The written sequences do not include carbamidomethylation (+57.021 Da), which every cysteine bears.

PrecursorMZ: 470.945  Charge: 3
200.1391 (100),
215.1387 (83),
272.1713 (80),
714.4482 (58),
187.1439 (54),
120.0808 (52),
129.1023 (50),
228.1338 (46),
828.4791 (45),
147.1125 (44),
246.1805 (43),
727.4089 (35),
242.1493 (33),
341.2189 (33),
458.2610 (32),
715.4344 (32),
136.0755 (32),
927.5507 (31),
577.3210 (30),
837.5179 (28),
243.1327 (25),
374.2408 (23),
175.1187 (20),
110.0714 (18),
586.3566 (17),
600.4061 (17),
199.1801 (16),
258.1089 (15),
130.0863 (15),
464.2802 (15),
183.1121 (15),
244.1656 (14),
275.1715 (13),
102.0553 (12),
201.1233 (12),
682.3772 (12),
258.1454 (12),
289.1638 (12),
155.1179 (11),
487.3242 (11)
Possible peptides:
1) LEGAIVIEKPDVK, probability 99%
PTMs: none
Elemental formula: C64H111N15O20
Calculated monoisotopic mass: 1409.8130 Da
Protein's organism: Nasonia vitripennis
Observed mass: 1409.813 Da
Order not shown by the fragments: L1-E2, G3-I5, I7-E8, P10-D11
Fragment annotation: {"147.1125": "y1", "246.1805": "y2", "458.2610": "y4", "586.3566": "y5", "828.4791": "y7", "927.5507": "y8", "464.2802": "y8++", "243.1327": "b2", "129.1023": "y1-H2O", "130.0863": "y1-NH3", "215.1387": "a2", "242.1493": "internal GAI", "258.1089": "internal EGA", "341.2189": "internal GAIV", "102.0553": "imm(E)"}

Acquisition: The analysed material came from Nasonia vitripennis. Proteins were subjected to digestion with trypsin. MS used: Q Exactive HF.